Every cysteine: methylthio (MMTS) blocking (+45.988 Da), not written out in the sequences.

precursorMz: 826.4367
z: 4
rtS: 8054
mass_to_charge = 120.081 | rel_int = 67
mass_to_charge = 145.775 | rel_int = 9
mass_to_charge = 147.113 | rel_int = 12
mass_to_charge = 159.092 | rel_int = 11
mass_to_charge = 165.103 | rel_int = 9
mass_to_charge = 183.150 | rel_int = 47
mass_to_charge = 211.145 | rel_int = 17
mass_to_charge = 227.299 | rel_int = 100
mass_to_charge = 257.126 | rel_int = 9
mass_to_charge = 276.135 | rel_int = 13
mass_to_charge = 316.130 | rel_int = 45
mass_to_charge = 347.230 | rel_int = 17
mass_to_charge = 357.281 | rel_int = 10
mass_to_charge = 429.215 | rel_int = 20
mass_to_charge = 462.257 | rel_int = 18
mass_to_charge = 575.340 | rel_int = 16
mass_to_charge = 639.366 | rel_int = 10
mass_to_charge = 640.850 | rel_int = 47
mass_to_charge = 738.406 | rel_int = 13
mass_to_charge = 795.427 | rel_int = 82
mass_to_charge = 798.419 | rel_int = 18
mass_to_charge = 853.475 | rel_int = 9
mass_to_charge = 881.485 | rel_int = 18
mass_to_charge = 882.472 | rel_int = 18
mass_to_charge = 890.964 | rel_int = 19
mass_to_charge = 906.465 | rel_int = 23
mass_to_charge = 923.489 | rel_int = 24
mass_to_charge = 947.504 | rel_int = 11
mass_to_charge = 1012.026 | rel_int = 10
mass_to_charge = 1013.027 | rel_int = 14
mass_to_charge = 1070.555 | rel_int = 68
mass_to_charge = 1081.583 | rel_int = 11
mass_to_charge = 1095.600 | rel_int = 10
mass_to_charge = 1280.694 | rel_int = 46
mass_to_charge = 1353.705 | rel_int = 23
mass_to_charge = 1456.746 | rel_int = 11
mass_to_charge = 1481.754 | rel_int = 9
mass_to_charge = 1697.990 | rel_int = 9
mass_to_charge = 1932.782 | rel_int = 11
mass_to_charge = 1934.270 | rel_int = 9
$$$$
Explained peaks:
y1	147.113
y3	347.230
y4	462.257
y5	575.340
y6	738.406
y7	795.427
y8	923.489
y9	1070.555
y11	1280.694
y11^2	640.850
b2	316.130
b3	429.215
b6	798.419
b12	1456.746
b15^2	890.964
b16^2	947.504
b17^2	1012.026
y8-NH3	906.465
int(PI-CO)	183.150
int(PI)	211.145
int(QQ)	257.126
int(FQ)	276.135
Imm-F	120.081
Imm-W	159.092
Rank 1: WELLQQMNVGTRPINLEPIFQGYIDSLK (99%)
Modified residues: none
Mass error: +0.2 ppm
Share of listed intensity explained: 70%
Cleavages seen: 15 of 27
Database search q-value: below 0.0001
Organism: Homo sapiens

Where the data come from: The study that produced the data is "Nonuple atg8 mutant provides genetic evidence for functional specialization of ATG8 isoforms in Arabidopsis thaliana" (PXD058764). Sample from Arabidopsis thaliana. Sample conditions: strain: Col-0; material: seedlings, 7-day-old; extract: streptavidin pull-down of biotinylated proteins, on-bead trypsin digest. Protease used: trypsin. Acquisition details: instrument Orbitrap Exploris 480, fragmentation HCD.